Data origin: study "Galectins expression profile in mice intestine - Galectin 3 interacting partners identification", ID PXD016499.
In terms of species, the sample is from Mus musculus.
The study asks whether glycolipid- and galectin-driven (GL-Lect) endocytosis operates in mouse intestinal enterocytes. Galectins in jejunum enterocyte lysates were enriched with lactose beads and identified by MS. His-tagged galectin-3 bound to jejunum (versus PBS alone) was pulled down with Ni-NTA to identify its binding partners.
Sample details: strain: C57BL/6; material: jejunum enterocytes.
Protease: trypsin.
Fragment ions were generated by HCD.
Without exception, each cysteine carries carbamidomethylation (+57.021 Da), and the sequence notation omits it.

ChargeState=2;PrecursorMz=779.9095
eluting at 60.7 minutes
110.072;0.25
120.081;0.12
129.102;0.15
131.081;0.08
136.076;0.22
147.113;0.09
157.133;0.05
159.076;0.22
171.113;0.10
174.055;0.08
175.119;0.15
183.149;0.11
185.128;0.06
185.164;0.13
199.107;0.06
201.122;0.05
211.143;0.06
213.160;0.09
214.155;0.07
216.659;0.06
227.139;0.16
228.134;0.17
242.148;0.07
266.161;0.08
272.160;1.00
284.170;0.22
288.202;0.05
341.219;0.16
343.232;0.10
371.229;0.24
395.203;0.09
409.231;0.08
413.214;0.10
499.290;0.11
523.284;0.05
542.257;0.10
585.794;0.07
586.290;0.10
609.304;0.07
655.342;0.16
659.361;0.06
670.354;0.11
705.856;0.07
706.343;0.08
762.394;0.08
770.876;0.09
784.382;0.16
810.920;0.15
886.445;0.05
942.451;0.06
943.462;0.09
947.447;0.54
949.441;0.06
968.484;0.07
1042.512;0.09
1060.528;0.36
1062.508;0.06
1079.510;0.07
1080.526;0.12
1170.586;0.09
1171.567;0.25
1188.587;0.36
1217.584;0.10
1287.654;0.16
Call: SALVQIYELEEHK
Probability: 0.99
Modified residues: none
Chemical formula: C70H111N17O23
Error: +0.4 ppm
Explained intensity: 71%
Bonds covered: 11 of 12
From protein: 5'-AMP-activated protein kinase subunit gamma-1 (Prkag1, O54950)
Location: 100-112
Protein's organism: Mus musculus
Fragment matches:
mz,ion
147.113,y1
284.170,y2
413.214,y3
542.257,y4
655.342,y5
784.382,y6
947.447,y7
1060.528,y8
1188.587,y9
1287.654,y10
159.076,b2
272.160,b3
371.229,b4
499.290,b5
129.102,y1-H2O
266.161,y2-H2O
395.203,y3-H2O
1042.512,y8-H2O
1170.586,y9-H2O
1171.567,y9-NH3
585.794,y9-H2O++
586.290,y9-NH3++
131.081,a2
343.232,a4
157.133,int. AL-CO
185.128,int. AL
185.164,int. LV-CO
213.160,int. LV
214.155,int. QI-CO
228.134,int. VQ
242.148,int. QI
341.219,int. LVQ
110.072,imm H
136.076,imm Y